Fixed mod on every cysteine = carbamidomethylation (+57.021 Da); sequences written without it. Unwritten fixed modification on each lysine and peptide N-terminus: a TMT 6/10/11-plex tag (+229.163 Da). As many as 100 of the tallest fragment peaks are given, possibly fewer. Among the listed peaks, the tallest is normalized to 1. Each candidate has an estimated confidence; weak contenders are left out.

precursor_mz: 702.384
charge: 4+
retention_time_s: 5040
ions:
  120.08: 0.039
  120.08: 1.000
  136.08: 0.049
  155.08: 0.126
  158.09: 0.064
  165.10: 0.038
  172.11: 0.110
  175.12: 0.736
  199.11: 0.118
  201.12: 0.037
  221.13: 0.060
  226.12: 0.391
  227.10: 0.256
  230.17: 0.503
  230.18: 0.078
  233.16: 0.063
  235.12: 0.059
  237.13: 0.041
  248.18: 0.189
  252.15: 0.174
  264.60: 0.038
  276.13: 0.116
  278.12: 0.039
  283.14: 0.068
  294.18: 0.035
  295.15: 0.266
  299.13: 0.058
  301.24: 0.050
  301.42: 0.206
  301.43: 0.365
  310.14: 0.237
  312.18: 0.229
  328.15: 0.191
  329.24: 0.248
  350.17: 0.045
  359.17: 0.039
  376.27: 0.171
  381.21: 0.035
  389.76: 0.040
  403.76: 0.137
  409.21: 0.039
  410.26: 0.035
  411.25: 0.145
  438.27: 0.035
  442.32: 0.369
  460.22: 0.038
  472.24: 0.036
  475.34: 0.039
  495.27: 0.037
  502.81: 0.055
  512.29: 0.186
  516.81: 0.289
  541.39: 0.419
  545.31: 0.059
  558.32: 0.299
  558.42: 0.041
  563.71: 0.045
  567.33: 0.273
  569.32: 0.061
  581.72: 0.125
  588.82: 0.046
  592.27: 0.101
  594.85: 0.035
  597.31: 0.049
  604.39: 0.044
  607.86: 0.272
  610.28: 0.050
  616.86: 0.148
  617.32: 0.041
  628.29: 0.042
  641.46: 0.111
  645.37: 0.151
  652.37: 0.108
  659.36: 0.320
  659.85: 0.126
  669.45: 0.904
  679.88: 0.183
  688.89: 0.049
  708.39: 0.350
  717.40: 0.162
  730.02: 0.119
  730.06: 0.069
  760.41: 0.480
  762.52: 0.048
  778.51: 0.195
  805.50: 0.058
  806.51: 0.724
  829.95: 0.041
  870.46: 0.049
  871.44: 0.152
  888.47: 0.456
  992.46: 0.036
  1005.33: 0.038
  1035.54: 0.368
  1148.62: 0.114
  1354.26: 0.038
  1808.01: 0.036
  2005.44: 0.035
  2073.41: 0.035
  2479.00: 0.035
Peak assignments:
175.12  y1
312.18  y2
411.25  y3
512.29  y4
659.36  y5
760.41  y6
888.47  y7
1035.54  y8
1148.62  y9
329.24  b1
442.32  b2
541.39  b3
669.45  b4
806.51  b5
403.76  b5²⁺
516.81  b7²⁺
567.33  b8²⁺
616.86  b9²⁺
645.37  b10²⁺
688.89  b11²⁺
717.40  b12²⁺
829.95  b14²⁺
158.09  y1-NH3
295.15  y2-NH3
495.27  y4-NH3
870.46  y7-H2O
871.44  y7-NH3
558.32  b8-H2O²⁺
607.86  b9-H2O²⁺
679.88  b11-H2O²⁺
708.39  b12-H2O²⁺
301.24  a1
641.46  a4
778.51  a5
155.08  int(GP)
199.11  int(PE-CO)
201.12  int(TV)
226.12  int(PQ)
227.10  int(PE)
235.12  int(HP)
237.13  int(VH)
276.13  int(FQ)
283.14  int(GPQ)
299.13  int(GSGP)
310.14  int(PET-H2O)
328.15  int(PET)
350.17  int(TFT)
120.08  immonium F
230.17  intact tag
Candidate: VIVQHPETVGSGPQLFQTFTVHR - very high, 99%
Mods: only the fixed ones
Calculated mass: 2805.5129 Da
Intensity explained: 77%
Bonds covered: 20 of 22
From protein: BTB/POZ domain-containing protein KCTD3 (Kctd3, Q8BFX3)
Position in protein: 400-422
Species: Mus musculus

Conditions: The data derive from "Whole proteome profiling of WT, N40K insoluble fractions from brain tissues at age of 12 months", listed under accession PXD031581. Source species: Mus musculus. Sample conditions: run type: fraction series; material: hippocampus; time: 12 months of age; extract: RIPA-insoluble fraction (8 M urea, 2% SDS); tmt mix: wild type and N40K transgenic; fraction: 25. Proteolysis: trypsin. MS instrument: Q Exactive HF | fragmentation: HCD.